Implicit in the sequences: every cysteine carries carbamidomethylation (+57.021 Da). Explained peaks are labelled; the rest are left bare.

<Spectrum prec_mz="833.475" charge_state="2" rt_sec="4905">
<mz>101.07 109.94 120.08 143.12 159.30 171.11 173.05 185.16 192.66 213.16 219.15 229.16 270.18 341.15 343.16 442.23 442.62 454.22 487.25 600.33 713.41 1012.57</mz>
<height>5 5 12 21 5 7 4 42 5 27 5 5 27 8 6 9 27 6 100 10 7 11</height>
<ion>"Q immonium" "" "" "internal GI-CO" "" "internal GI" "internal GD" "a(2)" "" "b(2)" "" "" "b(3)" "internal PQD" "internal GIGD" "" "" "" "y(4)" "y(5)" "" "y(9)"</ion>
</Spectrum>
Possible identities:
* IVGIGDVVAELLPQDK, 90%
Modified residues: none | Elemental formula: C75H128N18O24 | Explained intensity: 76% | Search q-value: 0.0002 | Protein match: P-type Cu(+) transporter (HMPREF9195_02061, A0AA87TE69) | Measured neutral mass: 1664.935 Da | Order not shown by the fragments: I1-V2, I4-V7, V8-L11, P13-K16

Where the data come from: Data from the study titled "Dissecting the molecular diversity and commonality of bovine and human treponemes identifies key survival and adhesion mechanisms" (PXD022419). Recorded for this sample: material: cell pellet. Digested with trypsin. The experiment used Q Exactive as its mass spectrometer.